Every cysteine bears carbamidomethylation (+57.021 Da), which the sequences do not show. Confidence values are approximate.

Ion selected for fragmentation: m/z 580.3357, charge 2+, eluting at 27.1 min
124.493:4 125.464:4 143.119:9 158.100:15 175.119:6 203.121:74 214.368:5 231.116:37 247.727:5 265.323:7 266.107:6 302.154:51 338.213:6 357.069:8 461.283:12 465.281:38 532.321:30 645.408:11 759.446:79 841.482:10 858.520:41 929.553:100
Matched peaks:
  175.119 y1 +R
  461.283 y4 +TGK
  532.321 y5 +A
  645.408 y6 +L
  759.446 y7 +N
  858.520 y8 +V
  929.553 y9 +A
  465.281 y9(2+)
  231.116 b2 +MV
  302.154 b3 +A
  841.482 y8-17
  203.121 a2
Rank 1: MVAVNLATGKR
Estimated confidence: 99%
Modified residues: none
Chemical formula: C49H90N16O14S
Monoisotopic mass: 1158.6543 Da
Matched intensity: 88%
Backbone bonds with an ion: 7 of 10
Observed mass: 1158.657 Da

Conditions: The sample under study is from Homo sapiens. The peptides come from proteins digested with trypsin. The fragments were produced by HCD.